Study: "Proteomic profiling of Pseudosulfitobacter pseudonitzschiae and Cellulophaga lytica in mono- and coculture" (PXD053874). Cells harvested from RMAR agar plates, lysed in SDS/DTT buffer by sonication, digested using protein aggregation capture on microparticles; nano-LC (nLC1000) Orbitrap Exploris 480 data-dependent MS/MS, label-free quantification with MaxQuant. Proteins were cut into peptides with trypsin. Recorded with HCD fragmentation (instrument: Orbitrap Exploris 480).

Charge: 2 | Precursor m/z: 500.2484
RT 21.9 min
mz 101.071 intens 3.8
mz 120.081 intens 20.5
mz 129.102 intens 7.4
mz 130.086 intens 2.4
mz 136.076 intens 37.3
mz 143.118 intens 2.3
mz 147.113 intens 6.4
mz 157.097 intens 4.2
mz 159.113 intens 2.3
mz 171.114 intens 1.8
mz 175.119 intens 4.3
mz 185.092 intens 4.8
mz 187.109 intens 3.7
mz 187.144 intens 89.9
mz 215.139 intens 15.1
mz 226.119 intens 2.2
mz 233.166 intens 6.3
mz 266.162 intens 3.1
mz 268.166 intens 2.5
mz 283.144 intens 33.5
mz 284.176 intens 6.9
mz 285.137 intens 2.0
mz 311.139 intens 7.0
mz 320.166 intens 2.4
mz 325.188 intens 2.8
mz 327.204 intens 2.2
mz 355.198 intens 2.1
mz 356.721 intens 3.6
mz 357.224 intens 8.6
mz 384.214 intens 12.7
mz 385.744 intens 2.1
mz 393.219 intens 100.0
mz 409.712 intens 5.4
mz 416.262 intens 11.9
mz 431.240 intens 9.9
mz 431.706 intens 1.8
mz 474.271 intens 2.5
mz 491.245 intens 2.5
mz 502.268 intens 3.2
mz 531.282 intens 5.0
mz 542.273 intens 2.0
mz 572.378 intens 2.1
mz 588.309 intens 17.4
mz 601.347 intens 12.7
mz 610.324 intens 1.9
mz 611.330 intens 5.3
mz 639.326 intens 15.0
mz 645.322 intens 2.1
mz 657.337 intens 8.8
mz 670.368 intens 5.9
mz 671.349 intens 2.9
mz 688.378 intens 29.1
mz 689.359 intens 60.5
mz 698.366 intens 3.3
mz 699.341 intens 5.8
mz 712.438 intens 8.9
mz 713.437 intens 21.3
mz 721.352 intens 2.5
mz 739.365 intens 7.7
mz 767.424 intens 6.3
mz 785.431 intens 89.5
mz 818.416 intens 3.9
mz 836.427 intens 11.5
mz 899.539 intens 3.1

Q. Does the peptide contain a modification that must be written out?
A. None to report.

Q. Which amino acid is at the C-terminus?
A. That is arginine (R).

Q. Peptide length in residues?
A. Its length is 9 residues.

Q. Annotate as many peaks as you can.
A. 175.119 (y(1)+), 416.262 (y(4)+), 588.309 (y(6)+), 689.359 (y(7)+), 836.427 (y(8)+), 311.139 (b(2)+), 671.349 (y(7)-H2O+), 818.416 (y(8)-H2O+), 409.712 (y(8)-H2O++), 283.144 (a(2)+), 491.245 (p-H2O++), 120.081 (imm. F), 136.076 (imm. Y)

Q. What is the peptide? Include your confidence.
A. {"YFTGDGALR": "99%"}
Further peaks fit a co-eluting peptide: TIPSGIFHK/2 at m/z 500.29, with 147.113 (y(1)+), 215.139 (b(2)+), 431.240 (y(3)+), 601.347 (y(5)+), 688.378 (y(6)+), 785.431 (y(7)+)